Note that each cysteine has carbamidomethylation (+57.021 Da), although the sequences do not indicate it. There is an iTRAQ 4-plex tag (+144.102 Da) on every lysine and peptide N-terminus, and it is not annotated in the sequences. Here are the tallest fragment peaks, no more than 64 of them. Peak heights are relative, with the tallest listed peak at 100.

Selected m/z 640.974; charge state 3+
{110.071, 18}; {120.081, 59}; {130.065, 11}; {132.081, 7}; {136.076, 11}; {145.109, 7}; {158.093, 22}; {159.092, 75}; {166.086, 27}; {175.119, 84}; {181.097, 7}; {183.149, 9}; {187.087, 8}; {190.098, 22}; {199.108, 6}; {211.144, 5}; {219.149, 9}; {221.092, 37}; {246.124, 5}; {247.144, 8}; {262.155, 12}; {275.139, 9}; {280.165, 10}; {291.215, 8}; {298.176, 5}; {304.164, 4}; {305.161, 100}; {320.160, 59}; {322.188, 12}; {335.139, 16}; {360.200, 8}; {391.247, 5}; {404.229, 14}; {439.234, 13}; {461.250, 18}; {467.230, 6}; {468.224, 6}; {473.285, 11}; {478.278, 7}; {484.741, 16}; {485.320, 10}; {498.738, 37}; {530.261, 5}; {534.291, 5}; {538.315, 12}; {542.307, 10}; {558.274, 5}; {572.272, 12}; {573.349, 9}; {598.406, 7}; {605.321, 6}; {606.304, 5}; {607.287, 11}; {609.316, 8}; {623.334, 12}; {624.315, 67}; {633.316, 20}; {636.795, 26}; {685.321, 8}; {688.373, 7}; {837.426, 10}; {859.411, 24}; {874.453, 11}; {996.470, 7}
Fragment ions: [(166.086, "y1"), (360.200, "b2"), (473.285, "b3"), (633.316, "b4"), (859.411, "b6"), (996.470, "b7"), (498.738, "b7²⁺"), (572.272, "b8²⁺"), (636.795, "b9²⁺"), (685.321, "b10²⁺"), (605.321, "a4"), (280.165, "int PLS-H2O"), (298.176, "int PLS"), (110.071, "imm(H)"), (120.081, "imm(F)"), (159.092, "imm(W)"), (145.109, "intact tag")]
Sequence: SQLCPEHFEPLSWF
How sure: 99%
Molecular formula: C87[13C]3H125N20[15N]O24S | Theoretical neutral mass: 1919.8998 Da | Explained intensity: 32% | Bond coverage: 9 of 13 | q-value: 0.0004 | Taxon: Mus musculus | Order not shown by the fragments: S1-Q2, P5-E6, L11-W13

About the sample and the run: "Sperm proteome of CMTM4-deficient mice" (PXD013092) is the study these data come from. Taxonomy: Mus musculus. Sample details: material: sperm; itraq mix: Cmtm4 knockout and wild type. Proteolytic enzyme: trypsin. Mass spectrometer: Q Exactive.